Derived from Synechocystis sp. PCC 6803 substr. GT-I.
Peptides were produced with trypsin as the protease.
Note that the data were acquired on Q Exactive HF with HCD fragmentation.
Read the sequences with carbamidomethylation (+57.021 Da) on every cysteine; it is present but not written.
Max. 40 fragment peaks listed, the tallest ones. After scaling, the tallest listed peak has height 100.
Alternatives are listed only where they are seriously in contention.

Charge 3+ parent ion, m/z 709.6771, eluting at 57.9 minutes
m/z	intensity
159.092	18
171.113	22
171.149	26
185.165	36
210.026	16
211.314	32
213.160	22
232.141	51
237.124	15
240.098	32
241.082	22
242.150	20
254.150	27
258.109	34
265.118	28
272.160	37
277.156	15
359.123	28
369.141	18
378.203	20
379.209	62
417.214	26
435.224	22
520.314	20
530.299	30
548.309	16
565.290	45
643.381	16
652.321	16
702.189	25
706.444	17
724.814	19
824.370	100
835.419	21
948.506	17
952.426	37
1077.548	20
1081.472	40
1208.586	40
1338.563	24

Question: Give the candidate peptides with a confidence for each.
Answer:
1. GLTYLLQEQEQDGSWFGR (0.99)

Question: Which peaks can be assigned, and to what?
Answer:
| m/z | ion |
|---|---|
| 824.37 | y7+ |
| 379.21 | y3+ |
| 232.14 | y2+ |
| 565.29 | y4+ |
| 1081.47 | y9+ |
| 272.16 | b3+ |
| 952.43 | y8+ |
| 258.11 | int(QE) |
| 240.10 | int(QE-H2O) |
| 530.30 | b5-H2O+ |
| 265.12 | int(TY) |
| 254.15 | b3-H2O+ |
| 417.21 | b4-H2O+ |
| 1338.56 | y11+ |
| 171.11 | b2+ |
| 435.22 | b4+ |
| 378.20 | int(LTY) |
| 520.31 | a5+ |
| 242.15 | int(LQ) |
| 724.81 | y12-H2O++ |
| 159.09 | immonium W |
| 548.31 | b5+ |
| 652.32 | y5+ |
| 643.38 | b6-H2O+ |
| 277.16 | int(YL) |
| 237.12 | int(TY-CO) |

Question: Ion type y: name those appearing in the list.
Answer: y2, y3, y4, y5, y7, y8, y9 and y11.

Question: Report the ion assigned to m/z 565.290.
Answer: For m/z 565.290, the assignment is y4+: the last 4 residues (WFGR), charge 1+.

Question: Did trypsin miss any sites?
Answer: Zero missed sites.

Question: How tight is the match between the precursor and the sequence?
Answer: The expected m/z is 709.6762, making the error +1.2 ppm.